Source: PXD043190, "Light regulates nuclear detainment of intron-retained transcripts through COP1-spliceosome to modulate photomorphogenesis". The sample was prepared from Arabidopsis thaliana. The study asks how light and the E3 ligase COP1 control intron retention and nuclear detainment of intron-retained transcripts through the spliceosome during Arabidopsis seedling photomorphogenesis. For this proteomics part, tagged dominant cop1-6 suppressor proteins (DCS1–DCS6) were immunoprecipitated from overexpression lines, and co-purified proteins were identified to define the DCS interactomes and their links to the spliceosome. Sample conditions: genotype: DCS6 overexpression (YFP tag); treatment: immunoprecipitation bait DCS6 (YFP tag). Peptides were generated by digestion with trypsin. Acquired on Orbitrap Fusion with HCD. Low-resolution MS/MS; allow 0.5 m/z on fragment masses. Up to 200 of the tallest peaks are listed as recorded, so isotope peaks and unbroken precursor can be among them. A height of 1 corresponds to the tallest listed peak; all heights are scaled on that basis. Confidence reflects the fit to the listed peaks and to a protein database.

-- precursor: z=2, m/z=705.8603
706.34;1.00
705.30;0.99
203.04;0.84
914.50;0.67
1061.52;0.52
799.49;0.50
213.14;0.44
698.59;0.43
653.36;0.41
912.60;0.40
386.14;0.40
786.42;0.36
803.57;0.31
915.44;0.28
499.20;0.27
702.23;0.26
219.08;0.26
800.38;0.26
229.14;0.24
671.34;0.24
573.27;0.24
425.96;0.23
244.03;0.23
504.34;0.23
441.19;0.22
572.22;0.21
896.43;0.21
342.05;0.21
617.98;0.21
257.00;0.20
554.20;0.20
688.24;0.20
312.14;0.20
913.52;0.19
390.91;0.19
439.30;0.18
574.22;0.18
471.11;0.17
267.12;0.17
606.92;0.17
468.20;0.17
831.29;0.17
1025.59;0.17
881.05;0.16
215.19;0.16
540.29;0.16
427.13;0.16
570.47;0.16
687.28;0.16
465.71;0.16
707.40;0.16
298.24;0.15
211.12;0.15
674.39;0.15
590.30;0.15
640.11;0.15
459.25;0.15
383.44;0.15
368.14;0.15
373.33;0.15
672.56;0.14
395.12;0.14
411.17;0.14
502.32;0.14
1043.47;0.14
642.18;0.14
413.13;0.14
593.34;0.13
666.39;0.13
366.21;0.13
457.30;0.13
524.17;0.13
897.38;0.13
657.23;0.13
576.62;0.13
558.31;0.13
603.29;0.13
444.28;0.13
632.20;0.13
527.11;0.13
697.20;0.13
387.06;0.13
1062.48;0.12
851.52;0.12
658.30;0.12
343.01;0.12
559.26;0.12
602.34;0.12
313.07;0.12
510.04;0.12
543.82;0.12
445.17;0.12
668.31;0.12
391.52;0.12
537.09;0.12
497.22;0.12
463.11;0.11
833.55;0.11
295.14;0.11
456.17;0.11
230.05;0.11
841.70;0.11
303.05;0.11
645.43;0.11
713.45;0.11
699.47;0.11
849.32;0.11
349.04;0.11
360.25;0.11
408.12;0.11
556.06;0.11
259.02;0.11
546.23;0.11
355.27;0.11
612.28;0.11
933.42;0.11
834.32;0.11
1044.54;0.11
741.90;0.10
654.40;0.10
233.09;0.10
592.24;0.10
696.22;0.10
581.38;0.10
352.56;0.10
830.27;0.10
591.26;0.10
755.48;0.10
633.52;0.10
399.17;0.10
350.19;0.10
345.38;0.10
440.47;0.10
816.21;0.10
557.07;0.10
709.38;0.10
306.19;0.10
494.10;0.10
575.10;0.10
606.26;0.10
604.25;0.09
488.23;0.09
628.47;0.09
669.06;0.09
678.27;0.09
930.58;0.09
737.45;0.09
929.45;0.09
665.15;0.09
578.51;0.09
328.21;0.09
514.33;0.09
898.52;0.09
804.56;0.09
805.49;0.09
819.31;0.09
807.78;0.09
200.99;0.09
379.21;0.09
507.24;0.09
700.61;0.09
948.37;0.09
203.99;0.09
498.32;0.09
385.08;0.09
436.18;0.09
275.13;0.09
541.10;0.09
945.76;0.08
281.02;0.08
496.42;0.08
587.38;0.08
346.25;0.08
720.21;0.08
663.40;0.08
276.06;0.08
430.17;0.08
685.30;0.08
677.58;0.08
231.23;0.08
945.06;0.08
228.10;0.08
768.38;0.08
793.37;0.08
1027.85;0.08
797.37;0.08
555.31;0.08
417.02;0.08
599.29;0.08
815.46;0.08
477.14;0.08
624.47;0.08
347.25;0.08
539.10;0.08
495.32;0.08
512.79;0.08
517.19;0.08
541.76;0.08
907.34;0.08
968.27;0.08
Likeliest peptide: IVEETVDQFFAL
Match probability: 99%
Also possible: none in contention
Modified residues: none
Mass error: -1.3 ppm
Intensity explained: 16%
Backbone bonds with an ion: 7 of 11
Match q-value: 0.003
Order not shown by the fragments: I1-V2, E3-T5, A11-L12
Identified fragments: 203.04 is y2, 213.14 is b2, 350.19 is y3, 497.22 is y4, 572.22 is b5, 653.36 is b6-H2O, 654.40 is b6-H2O iso1, 671.34 is b6, 768.38 is b7-H2O, 786.42 is b7, 896.43 is b8-H2O, 914.50 is b8, 915.44 is b8 iso1, 1043.47 is b9-H2O, 1044.54 is b9-H2O iso1, 1061.52 is b9, 1062.48 is b9 iso1